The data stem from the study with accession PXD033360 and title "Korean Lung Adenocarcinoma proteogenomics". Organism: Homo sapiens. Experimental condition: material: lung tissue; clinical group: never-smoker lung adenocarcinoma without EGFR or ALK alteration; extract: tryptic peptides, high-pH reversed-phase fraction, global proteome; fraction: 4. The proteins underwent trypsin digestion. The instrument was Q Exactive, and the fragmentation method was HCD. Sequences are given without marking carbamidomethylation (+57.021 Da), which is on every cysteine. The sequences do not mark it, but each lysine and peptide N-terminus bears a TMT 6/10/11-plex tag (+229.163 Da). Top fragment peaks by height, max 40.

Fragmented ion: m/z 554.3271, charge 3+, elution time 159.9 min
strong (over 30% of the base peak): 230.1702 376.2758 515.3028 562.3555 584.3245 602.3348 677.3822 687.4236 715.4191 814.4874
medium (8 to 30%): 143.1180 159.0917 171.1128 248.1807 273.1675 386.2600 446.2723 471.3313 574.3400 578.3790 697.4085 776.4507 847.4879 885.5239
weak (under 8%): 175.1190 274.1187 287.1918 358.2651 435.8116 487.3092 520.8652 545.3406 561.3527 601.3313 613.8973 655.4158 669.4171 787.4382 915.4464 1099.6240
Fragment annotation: int VA-CO at 143.1180, Imm-W at 159.0917, int VA at 171.1128, intact tag at 230.1702, y2-NH3^2 at 273.1675, b1 at 287.1918, a2 at 358.2651, y1 at 376.2758, b2 at 386.2600, a3 at 487.3092, b3 at 515.3028, y2 at 562.3555, a4 at 574.3400, b4-H2O at 584.3245, b4 at 602.3348, y3 at 677.3822, a5 at 687.4236, b5-H2O at 697.4085, b5 at 715.4191, y4 at 776.4507, b6 at 814.4874, y5 at 847.4879, b7 at 885.5239, b9 at 1099.6240
Putative peptide: GVESIVAVDWK
Estimated probability: 99%
Next best: none
Modifications: only the fixed ones | Chemical formula: C71[13C]8H127N15[15N]2O21 | Theoretical neutral mass: 1659.9602 Da | Mass error: -0.4 ppm | Matched intensity: 85% | Cleavages seen: 10 of 10 | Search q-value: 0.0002 | Protein match: Eukaryotic translation initiation factor 2D (EIF2D, P41214) | Observed mass: 1659.959 Da | Order taken from the database: none